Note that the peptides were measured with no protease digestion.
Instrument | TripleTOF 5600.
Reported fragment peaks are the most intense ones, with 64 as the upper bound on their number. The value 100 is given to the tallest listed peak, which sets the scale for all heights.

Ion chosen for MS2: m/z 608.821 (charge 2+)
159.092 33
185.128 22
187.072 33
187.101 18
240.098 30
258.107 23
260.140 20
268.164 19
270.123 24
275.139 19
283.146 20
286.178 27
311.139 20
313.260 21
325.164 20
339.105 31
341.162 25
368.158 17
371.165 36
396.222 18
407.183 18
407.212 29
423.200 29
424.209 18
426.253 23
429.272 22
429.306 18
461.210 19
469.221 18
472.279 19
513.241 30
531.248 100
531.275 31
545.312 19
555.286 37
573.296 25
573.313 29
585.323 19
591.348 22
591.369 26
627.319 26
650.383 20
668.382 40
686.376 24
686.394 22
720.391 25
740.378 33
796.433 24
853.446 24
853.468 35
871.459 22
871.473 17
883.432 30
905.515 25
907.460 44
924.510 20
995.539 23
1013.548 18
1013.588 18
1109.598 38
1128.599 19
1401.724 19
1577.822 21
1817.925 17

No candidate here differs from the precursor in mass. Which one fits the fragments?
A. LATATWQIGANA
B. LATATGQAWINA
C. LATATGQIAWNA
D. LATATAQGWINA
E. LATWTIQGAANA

Option E: LATWTIQGAANA.

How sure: 99%
Interpreted peaks:
159.092 → imm. W
185.128 → b2
187.072 → y2-NH3
258.107 → y3-NH3
268.164 → b3-H2O
275.139 → y3
286.178 → b3
531.248 → y6
545.312 → a5
555.286 → b5-H2O
573.296 → b5
627.319 → y7-NH3
668.382 → b6-H2O
686.394 → b6
796.433 → b7-H2O
853.446 → b8-H2O
871.473 → b8
924.510 → b9-H2O
995.539 → b10-H2O
1013.548 → b10
1109.598 → b11-H2O